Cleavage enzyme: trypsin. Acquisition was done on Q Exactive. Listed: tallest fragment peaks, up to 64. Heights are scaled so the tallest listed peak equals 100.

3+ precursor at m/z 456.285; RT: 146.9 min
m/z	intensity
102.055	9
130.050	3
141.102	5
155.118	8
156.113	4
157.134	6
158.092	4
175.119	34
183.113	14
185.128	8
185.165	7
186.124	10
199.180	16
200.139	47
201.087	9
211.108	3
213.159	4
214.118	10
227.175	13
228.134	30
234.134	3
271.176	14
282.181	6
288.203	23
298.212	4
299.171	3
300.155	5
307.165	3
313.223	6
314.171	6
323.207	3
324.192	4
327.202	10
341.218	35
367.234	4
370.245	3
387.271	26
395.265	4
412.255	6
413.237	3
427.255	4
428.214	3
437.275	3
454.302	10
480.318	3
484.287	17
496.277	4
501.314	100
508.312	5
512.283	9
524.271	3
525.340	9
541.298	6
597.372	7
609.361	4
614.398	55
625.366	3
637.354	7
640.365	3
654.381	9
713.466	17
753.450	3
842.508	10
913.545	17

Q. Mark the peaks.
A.
501.314  y(4)
614.398  y(5)
200.139  a(2)
341.218  b(3)
175.119  y(1)
228.134  b(2)
387.271  y(3)
288.203  y(2)
713.466  y(6)
913.545  y(8)
484.287  y(4)-NH3
199.180  int LL-CO
271.176  y(2)-NH3
227.175  int LL
454.302  b(4)
327.202  int VLN
186.124  int NV-CO
842.508  y(7)
214.118  int NV
102.055  Imm-E
654.381  b(6)
201.087  int AE
525.340  b(5)
185.128  int LA
597.372  y(5)-NH3
185.165  int VL-CO
637.354  b(6)-NH3
313.223  a(3)
314.171  int LAE
157.134  int LA-CO
508.312  b(5)-NH3
300.155  int AEV
324.192  b(3)-NH3
213.159  int VL
298.212  int LLA
158.092  y(1)-NH3
427.255  int LLAE
211.108  b(2)-NH3
413.237  int LAEV
370.245  y(3)-NH3
437.275  b(4)-NH3
323.207  b(3)-H2O
753.450  b(7)

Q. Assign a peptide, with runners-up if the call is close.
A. NLLLAEVLNVIR (99%)

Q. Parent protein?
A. 4-aminobutyrate aminotransferase, mitochondrial (abat, A0A8C4DWV3), residues 396 to 407.

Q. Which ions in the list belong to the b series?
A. b2, b3, b4, b5, b6 and b7.